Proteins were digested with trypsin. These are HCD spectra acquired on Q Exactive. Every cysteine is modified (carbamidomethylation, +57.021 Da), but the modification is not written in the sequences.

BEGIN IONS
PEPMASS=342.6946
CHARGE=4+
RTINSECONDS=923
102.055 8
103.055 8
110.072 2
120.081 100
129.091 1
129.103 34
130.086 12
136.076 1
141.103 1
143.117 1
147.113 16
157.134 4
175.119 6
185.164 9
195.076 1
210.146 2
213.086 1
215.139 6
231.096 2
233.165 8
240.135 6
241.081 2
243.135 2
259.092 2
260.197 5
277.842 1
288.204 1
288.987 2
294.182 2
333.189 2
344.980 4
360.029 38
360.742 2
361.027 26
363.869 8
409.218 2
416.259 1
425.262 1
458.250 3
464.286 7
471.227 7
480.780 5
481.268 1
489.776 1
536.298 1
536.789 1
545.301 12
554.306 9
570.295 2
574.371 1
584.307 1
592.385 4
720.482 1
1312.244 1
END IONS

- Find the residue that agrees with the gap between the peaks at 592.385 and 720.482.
  For a gap of 128.097, the match is lysine (K), with residue mass 128.095.

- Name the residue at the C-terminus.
  K (lysine).

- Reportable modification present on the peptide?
  No, none.

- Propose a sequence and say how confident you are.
  FIEEEKKGFLK (secure)

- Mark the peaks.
  y1: 147.113
y2: 260.197
y4: 464.286
y5: 592.385
y6: 720.482
y6++: 360.742
y7++: 425.262
y8++: 489.776
y9++: 554.306
y1-H2O: 129.103
y1-NH3: 130.086
y7-H2O++: 416.259
y8-H2O++: 480.780
y8-NH3++: 481.268
y9-H2O++: 545.301
a2: 233.165
int. IE-CO: 215.139
int. EE-CO: 231.096
int. EE-H2O: 241.081
int. IE: 243.135
int. EE: 259.092
immonium E: 102.055
immonium F: 120.081

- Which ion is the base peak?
  The peak at m/z 120.081 is the ion immonium F, which here means the immonium ion of phenylalanine.

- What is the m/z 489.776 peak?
  Peak m/z 489.776 -> y8++: the last 8 residues (EEKKGFLK), charge 2+.

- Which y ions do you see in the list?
  y1, y2, y4, y5, y6, y7, y8 and y9.